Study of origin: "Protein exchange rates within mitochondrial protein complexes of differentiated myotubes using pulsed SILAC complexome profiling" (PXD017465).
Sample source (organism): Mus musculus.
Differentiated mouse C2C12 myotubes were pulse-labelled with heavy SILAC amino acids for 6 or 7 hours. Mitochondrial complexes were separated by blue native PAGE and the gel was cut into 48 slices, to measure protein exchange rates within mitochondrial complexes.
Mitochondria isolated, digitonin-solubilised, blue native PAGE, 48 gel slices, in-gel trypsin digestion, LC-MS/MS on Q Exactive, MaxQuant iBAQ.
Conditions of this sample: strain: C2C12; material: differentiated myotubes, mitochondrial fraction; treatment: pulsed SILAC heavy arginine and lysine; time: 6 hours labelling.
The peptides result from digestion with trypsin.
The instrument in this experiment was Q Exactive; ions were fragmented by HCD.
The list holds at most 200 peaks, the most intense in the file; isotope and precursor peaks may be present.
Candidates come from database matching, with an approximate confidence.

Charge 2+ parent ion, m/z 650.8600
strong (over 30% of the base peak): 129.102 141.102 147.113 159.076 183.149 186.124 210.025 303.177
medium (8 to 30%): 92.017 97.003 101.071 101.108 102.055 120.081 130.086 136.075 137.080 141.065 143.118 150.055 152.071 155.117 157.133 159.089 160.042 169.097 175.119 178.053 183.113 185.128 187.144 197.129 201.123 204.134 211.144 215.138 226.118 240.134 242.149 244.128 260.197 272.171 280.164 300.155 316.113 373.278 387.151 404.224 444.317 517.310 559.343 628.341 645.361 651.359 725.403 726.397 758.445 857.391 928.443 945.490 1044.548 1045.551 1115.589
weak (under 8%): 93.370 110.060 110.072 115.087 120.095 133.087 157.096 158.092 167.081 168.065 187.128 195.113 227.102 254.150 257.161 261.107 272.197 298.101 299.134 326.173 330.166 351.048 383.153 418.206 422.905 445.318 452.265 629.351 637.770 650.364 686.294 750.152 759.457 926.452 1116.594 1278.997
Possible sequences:
  K[Carbamidomethyl]AVDEAADALLK [60%]
  [Carbamidomethyl]-KAVDEAADALLK [30%]
Protein: MICOS complex subunit Mic60 (Immt, Q8CAQ8)
Matched peaks, assuming the first:
101.108 → imm(K)
102.055 → imm(E)
129.102 → y1-H2O+
130.086 → y1-NH3+
147.113 → y1+
240.134 → b2-NH3+
257.161 → b2+
260.197 → y2+
373.278 → y3+
444.317 → y4+
445.318 → y4+ M+1
559.343 → y5+
857.391 → b8+
928.443 → b9+
945.490 → y9+
1044.548 → y10+
1045.551 → y10+ M+1
1115.589 → y11+
1116.594 → y11+ M+1